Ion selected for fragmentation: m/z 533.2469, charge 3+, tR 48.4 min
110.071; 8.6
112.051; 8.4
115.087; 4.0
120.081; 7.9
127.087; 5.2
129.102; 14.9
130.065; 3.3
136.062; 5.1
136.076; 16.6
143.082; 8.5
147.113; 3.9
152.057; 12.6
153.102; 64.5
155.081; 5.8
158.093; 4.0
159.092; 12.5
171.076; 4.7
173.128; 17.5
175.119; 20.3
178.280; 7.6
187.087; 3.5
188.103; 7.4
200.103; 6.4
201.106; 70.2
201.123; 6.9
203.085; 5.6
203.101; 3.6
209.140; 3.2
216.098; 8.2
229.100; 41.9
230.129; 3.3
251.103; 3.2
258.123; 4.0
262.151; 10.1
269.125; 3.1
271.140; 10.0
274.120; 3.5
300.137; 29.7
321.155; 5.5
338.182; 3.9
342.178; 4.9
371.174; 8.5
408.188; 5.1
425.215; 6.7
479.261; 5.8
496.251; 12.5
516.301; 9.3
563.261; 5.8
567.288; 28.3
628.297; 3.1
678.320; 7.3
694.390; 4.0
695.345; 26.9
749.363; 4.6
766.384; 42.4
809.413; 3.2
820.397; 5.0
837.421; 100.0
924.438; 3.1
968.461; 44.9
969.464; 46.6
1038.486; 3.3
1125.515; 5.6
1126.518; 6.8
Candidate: NTAWSNDDSKFGQK
Certainty: very likely
Alternatives: n/a
Modified residues: none
Theoretical neutral mass: 1596.7168 Da
Backbone bonds with an ion: 8 of 13
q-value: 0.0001
Source protein: PIN2/TERF1-interacting telomerase inhibitor 1 (Pinx1, Q9CZX5)
Species: Mus musculus
Measured neutral mass: 1596.719 Da
Ion assignments: 129.102 y1-H2O, 159.092 imm(W), 216.098 b2, 120.081 imm(F), 188.103 a2, 1126.518 y10 isotope, 563.261 y10^2, 479.261 y4, 1125.515 y10, 694.390 y6, 147.113 y1, 1038.486 y9, 809.413 y7, 269.125 b3-H2O, 924.438 y8

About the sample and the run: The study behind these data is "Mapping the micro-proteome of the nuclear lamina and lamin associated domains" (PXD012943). The biological material was derived from Mus musculus. The proteins were cleaved with trypsin. MS2 spectra: HCD, acquired on LTQ Orbitrap.